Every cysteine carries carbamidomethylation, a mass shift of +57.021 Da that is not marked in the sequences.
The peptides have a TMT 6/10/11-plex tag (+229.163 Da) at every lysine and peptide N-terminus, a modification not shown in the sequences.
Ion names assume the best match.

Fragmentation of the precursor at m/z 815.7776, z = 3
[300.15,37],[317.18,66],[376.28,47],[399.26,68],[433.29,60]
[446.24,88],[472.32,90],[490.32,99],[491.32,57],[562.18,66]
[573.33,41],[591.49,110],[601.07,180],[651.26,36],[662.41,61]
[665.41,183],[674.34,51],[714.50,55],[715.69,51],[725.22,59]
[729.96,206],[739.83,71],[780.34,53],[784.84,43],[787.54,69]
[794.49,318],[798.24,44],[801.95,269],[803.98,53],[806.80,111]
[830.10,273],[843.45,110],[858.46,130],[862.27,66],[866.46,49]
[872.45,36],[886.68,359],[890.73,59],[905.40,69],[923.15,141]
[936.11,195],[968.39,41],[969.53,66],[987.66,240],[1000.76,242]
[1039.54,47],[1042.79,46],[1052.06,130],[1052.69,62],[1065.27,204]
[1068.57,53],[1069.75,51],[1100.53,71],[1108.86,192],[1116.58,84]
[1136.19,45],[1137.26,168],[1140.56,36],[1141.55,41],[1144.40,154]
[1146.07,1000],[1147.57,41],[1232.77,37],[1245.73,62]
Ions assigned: 317.18 y3 +AAR; 446.24 y4 +E; 674.34 y6 +VE; 787.54 y7 +L; 858.46 y8 +A; 1116.58 y10 +EE; 1245.73 y11 +E; 801.95 y12^2 +K; 866.46 y13^2 +E; 923.15 y14^2 +L; 1052.06 y16^2 +EE; 472.32 b2 +LE; 714.50 b4 +EL; 843.45 b5 +E; 601.07 b6^2 +K; 665.41 b7^2 +E; 729.96 b8^2 +E; 794.49 b9^2 +E; 830.10 b10^2 +A; 886.68 b11^2 +L; 936.11 b12^2 +V; 1000.76 b13^2 +E; 1065.27 b14^2 +E; 1100.53 b15^2 +A; 1136.19 b16^2 +A; 300.15 y3-NH3; 969.53 y9-H2O; 573.33 a3; 987.66 y15^2 or y9
Sequence: LEELEKEEEALVEEAAR (confidence 0.99)
Modified residues: only the fixed ones
Formula: C100[13C]8H179N23[15N]2O38
Theoretical neutral mass: 2444.3052 Da
Intensity explained: 55%
Bond coverage: 16 of 16
Neutral mass: 2444.311 Da

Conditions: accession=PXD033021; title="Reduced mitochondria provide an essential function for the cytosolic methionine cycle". The origin of the sample is Paratrimastix pyriformis. Sample conditions: material: cells; tmt channels: differential centrifugation subcellular fractions (LOPIT). Digestion enzyme: trypsin. Measured on Orbitrap Fusion (CID). Fragments were measured at unit resolution, so match them within 0.5 m/z.